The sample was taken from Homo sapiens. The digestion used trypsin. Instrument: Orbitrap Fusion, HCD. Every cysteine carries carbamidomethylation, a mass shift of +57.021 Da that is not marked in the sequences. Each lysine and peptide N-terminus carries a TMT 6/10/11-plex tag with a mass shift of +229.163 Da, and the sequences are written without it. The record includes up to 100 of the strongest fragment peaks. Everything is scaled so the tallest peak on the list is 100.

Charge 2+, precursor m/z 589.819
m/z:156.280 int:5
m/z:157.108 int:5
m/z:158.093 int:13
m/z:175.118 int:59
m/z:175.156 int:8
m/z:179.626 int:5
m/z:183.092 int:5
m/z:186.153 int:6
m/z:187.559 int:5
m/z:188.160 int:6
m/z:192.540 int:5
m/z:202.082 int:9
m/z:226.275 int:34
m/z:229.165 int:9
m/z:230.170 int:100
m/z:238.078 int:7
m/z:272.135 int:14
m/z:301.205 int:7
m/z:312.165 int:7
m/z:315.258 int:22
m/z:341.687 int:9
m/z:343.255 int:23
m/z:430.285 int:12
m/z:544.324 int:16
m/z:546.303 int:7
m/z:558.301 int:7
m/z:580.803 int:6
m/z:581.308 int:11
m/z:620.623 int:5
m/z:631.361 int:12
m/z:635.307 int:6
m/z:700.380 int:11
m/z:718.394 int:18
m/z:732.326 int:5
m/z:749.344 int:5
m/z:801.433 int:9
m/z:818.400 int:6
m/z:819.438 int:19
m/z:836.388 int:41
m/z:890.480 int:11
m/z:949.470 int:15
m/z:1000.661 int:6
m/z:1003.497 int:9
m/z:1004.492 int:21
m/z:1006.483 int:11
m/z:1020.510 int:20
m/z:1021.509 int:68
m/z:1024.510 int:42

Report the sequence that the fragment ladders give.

The neutral mass calculated from the precursor m/z 589.819 and charge 2+ is 1177.623 Da.

From the C-terminus, the y series, with water plus one proton (19.018) as its origin:
y1 175.118: +156.100 = R
y? 635.307: +460.189 = an unresolved gap
y? 749.344: +114.037 = N
y? 836.388: +87.044 = S
The whole peptide (MH+) lies 342.24 above the last y ion, matching L/I with the terminal +229.16

For the b series, read from the N-terminus and start from a proton (1.007):
b1 343.255: +342.248 = L/I with the terminal +229.16
b2 430.285: +87.030 = S
b3 544.324: +114.039 = N
b4 631.361: +87.037 = S
b5 718.394: +87.033 = S
b6 819.438: +101.044 = T
b7 890.480: +71.042 = A
Last b ion to whole peptide (MH+, less water): 270.14 = a gap consistent with N + R

b 890.480 plus y 175.118 differs from the neutral mass plus two protons by 114.04 = N

The peptide assignment is ISNSSTANR, for which the calculated mass is 1177.625 Da. The masses do not tell L from I, so that choice is not read from the ladders.

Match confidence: 99%
Ion assignments: y1 175.118 | y6 635.307 | y7 749.344 | y8 836.388 | b1 343.255 | b2 430.285 | b3 544.324 | b4 631.361 | b5 718.394 | b6 819.438 | b7 890.480 | y1-H2O 157.108 | y1-NH3 158.093 | y2-NH3 272.135 | y7-NH3 732.326 | b5-H2O 700.380 | b6-H2O 801.433 | a1 315.258 | parent-NH3 2+ 581.308 | internal-SN 202.082 | cleaved tag 230.170